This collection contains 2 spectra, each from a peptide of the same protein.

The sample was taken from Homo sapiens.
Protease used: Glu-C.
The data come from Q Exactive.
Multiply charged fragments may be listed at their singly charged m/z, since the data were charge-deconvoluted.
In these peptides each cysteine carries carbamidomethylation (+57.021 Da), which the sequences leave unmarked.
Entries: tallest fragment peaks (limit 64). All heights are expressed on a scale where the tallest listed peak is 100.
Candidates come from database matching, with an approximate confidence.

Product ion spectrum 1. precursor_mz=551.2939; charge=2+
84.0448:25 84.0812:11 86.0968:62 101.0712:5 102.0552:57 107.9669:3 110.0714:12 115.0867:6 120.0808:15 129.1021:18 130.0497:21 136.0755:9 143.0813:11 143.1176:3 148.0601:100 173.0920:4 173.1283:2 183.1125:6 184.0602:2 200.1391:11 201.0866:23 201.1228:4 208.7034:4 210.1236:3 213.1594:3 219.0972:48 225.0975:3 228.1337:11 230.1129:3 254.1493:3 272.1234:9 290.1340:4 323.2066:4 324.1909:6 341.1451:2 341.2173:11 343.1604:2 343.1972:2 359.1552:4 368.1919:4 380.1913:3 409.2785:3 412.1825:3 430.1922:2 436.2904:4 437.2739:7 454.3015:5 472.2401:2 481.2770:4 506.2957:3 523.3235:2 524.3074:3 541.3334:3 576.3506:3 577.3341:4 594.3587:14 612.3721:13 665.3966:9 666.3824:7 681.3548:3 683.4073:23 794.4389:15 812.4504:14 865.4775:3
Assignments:
| m/z | ion |
|---|---|
| 148.0601 | y1 +E |
| 219.0972 | y2 +A |
| 290.1340 | y3 +A |
| 228.1337 | b2 +QV |
| 341.2173 | b3 +L |
| 454.3015 | b4 +L |
| 541.3334 | b5 +S |
| 612.3721 | b6 +A |
| 683.4073 | b7 +A |
| 812.4504 | b8 +E |
| 130.0497 | y1-H2O |
| 201.0866 | y2-H2O |
| 272.1234 | y3-H2O |
| 210.1236 | b2-H2O |
| 323.2066 | b3-H2O |
| 324.1909 | b3-NH3 |
| 436.2904 | b4-H2O |
| 437.2739 | b4-NH3 |
| 523.3235 | b5-H2O |
| 524.3074 | b5-NH3 |
| 594.3587 | b6-H2O |
| 665.3966 | b7-H2O |
| 666.3824 | b7-NH3 |
| 794.4389 | b8-H2O |
| 865.4775 | b9-H2O |
| 101.0712 | a1 |
| 200.1391 | a2 |
| 115.0867 | internal-AA-CO |
| 143.0813 | internal-AA |
| 173.1283 | internal-LS-CO |
| 183.1125 | internal-LS-H2O |
| 201.1228 | internal-LS |
| 213.1594 | internal-VL |
| 230.1129 | internal-SAA |
| 343.1604 | internal-AAEA |
| 343.1972 | internal-LSAA |
| 359.1552 | internal-SAAE |
| 84.0448 | immonium E-H2O |
| 86.0968 | immonium L/I |
| 102.0552 | immonium E |
Sequence: QVLLSAAEAAE
Assignment confidence: very strong

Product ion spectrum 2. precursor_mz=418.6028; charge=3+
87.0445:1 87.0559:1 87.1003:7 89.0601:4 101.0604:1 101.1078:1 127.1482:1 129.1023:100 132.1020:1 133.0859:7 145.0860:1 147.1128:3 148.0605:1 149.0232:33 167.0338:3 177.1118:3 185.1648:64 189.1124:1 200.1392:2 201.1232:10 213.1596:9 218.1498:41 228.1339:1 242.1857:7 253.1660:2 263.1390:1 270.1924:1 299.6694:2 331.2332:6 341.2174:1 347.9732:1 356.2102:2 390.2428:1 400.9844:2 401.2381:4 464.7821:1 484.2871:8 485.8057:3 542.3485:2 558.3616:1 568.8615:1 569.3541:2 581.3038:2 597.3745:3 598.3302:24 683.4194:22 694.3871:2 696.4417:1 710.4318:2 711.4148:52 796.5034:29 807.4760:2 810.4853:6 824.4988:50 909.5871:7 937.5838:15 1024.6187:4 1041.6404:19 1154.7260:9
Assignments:
| m/z | ion |
|---|---|
| 218.1498 | y2 +KA |
| 331.2332 | y3 +I |
| 558.3616 | y5 +NI |
| 464.7821 | y8^2+ +RVD |
| 1041.6404 | y9 +L |
| 1154.7260 | y10 +I |
| 213.1596 | b2 +VI |
| 696.4417 | b6 |
| 810.4853 | b7 +N |
| 200.1392 | y2-H2O |
| 201.1232 | y2-NH3 |
| 1024.6187 | y9-NH3 |
| 568.8615 | y10-H2O^2+ |
| 569.3541 | y10-NH3^2+ |
| 185.1648 | a2 |
| 341.2174 | internal-NII |
| 484.2871 | internal-LRVD |
| 87.0559 | immonium N |
| 101.1078 | immonium K |
Sequence: VILRVDNIIKA
Assignment confidence: very strong

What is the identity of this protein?
T-complex protein 1 subunit beta (CCT2, P78371).

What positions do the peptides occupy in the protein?
QVLLSAAEAAE (502-512), VILRVDNIIKA (513-523).

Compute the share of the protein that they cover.
22 of 535 amino acid residues (4%).